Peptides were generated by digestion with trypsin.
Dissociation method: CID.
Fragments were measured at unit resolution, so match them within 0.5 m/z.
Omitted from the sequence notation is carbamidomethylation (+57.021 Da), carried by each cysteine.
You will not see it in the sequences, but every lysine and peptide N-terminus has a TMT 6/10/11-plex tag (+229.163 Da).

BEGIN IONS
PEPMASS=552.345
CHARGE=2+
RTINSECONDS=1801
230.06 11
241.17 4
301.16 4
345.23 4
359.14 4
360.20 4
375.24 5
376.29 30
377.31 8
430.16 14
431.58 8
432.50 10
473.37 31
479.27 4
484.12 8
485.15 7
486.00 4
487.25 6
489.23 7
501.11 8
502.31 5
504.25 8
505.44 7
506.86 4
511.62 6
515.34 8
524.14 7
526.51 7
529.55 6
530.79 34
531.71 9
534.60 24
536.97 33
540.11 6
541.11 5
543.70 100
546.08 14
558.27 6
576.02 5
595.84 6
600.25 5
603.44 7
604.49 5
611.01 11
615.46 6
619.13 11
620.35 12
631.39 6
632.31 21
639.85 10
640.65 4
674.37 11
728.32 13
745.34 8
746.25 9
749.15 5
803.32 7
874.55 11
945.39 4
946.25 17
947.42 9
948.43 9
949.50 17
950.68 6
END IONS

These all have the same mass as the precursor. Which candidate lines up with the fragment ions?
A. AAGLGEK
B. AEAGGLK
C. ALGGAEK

B, namely AEAGGLK. The matched b and y ions number 5 for A, 12 for B and 7 for C.

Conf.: good
Fragment assignments: 543.70 is parent-H2O++; 473.37 is a3; 376.29 is y1; 430.16 is b2; 728.32 is b6; 674.37 is y5; 377.31 is y1 M+1; 603.44 is y4; 489.23 is y2; 803.32 is y6; 558.27 is b4; 359.14 is y1-NH3; 301.16 is b1